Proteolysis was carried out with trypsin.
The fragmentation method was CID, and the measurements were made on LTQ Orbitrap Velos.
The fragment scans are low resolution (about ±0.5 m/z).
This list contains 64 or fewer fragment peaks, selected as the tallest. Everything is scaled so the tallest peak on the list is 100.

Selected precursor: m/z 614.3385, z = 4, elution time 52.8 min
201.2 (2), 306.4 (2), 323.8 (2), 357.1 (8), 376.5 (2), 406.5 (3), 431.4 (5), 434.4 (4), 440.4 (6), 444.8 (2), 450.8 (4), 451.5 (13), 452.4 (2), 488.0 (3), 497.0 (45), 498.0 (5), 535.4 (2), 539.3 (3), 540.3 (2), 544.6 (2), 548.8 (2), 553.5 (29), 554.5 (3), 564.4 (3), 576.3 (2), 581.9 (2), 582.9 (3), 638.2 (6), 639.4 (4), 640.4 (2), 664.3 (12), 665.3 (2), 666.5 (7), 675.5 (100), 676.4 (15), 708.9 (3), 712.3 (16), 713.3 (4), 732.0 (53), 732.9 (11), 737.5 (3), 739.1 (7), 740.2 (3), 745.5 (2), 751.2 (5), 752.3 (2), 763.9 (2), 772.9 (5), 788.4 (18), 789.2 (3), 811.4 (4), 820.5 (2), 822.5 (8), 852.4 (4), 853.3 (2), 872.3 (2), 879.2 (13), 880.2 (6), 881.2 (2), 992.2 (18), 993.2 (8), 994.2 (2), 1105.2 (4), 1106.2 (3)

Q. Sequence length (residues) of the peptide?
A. It has 17 residues.

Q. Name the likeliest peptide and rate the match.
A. [iTRAQ8plex]-ETESQLLPDVGAVVTC[Carbamidomethyl]K[iTRAQ8plex] (prob. 99%)

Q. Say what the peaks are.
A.
  712.3 y3
  357.1 y3++
  811.4 y4
  675.5 y10++
  732.0 y11++
  788.4 y12++
  852.4 y13++
  664.3 b3
  751.2 b4
  879.2 b5
  497.0 b6++
  553.5 b7++
  708.9 b10++
  737.5 b11++
  772.9 b12++
  822.5 b13++
  665.3 b3 isotope
  713.3 y3 isotope
  752.3 b4 isotope
  880.2 b5 isotope

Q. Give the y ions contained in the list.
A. y3, y4, y10, y11, y12 and y13.